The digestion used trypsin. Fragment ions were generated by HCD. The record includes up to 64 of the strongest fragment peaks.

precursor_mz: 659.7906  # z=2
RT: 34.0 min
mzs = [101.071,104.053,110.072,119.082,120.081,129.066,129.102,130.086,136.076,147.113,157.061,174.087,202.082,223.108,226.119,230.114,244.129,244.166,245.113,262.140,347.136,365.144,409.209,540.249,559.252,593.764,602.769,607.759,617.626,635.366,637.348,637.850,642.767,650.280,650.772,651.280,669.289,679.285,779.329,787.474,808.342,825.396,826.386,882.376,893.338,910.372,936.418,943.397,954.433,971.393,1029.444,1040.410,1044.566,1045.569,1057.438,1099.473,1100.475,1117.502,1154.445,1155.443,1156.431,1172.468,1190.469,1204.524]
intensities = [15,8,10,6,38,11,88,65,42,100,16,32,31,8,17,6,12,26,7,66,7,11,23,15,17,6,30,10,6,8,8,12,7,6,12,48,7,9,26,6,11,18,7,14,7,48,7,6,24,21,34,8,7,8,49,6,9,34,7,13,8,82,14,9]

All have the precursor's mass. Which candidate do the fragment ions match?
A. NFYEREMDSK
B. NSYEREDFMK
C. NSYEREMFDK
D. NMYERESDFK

C

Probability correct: 0.99
Peak labels:
104.053 imm(M)
120.081 imm(F)
129.102 y1-18
130.086 y1-17
136.076 imm(Y)
147.113 y1
174.087 a2
202.082 b2
244.129 y2-18
245.113 y2-17
262.140 y2
347.136 b3-18
365.144 b3
409.209 y3
540.249 y4
559.252 y8(2+)
593.764 y9-18(2+)
602.769 y9(2+)
651.280 precursor-17(2+)
669.289 y5
779.329 b6
825.396 y6
882.376 a7
893.338 b7-17
910.372 b7
936.418 y7-18
954.433 y7
1029.444 a8
1040.410 b8-17
1057.438 b8
1100.475 y8-17
1117.502 y8
1154.445 b9-18
1155.443 b9-17
1172.468 b9
1204.524 y9